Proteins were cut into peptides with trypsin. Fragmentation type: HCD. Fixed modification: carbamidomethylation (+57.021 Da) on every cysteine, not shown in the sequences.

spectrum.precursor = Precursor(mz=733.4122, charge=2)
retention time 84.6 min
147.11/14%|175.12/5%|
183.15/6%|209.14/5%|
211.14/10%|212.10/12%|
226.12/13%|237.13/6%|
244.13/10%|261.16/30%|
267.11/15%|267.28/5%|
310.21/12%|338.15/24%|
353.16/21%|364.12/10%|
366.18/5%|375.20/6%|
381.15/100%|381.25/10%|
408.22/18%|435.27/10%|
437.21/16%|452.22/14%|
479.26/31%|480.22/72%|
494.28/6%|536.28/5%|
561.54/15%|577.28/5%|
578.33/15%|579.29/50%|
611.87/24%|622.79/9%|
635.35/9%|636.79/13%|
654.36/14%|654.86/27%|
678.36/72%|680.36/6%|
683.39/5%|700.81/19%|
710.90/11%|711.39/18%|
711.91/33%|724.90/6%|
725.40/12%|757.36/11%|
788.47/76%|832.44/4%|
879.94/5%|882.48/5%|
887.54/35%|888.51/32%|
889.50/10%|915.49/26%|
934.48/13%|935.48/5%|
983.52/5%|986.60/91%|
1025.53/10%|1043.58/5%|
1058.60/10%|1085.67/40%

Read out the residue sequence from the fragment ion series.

Precursor m/z 733.4122 at 2+ works out to 1464.810 Da neutral mass.

y ladder (C-terminus first), start = water + proton (19.018):
y1 147.11: +128.09 = K
y2 261.16: +114.05 = N
y3 408.22: +147.06 = F
y4 479.26: +71.04 = A
y5 578.33: +99.07 = V
y7 788.47: +210.14 = a gap that fits L/I + P (order open)
y8 887.54: +99.07 = V
y9 986.60: +99.06 = V
y10 1085.67: +99.07 = V
Taking the last y ion from MH+ leaves 380.15 = an open gap

b ladder from the N-terminus, baseline proton = 1.007:
b(n) 381.15: +380.14 = an open gap
b(n) 480.22: +99.07 = V
b(n) 579.29: +99.07 = V
b(n) 678.36: +99.07 = V
b(n) 1058.60: +380.24 = an open gap
Step from the last b ion to MH+ less water: 389.21 = an open gap

Partial sequence: <gap 380.14>VVV<gap 210.14>VAFNK.

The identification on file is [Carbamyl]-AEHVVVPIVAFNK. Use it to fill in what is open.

380.14 Da is [Carbamyl]-AEH, whose residues add up to 380.144.
210.14 Da is PI, whose residues add up to 210.137.
Total: 1464.809 Da calculated, 1464.810 Da from the precursor.

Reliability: confident, 99%
What each peak is:
147.11 → y1
183.15 → internal PI-28
209.14 → internal HV-28
211.14 → internal PI
237.13 → internal HV
244.13 → y2-17
261.16 → y2
267.11 → internal EH
310.21 → internal VPI
353.16 → a3
366.18 → internal EHV
381.15 → b3
381.25 → internal PIVA
408.22 → y3
435.27 → internal HVVV
452.22 → a4
479.26 → y4
480.22 → b4
494.28 → b9(2+)
578.33 → y5
579.29 → b5
611.87 → y11(2+)
678.36 → b6
724.90 → p-17(2+)
788.47 → y7
887.54 → y8
986.60 → y9
1058.60 → b10
1085.67 → y10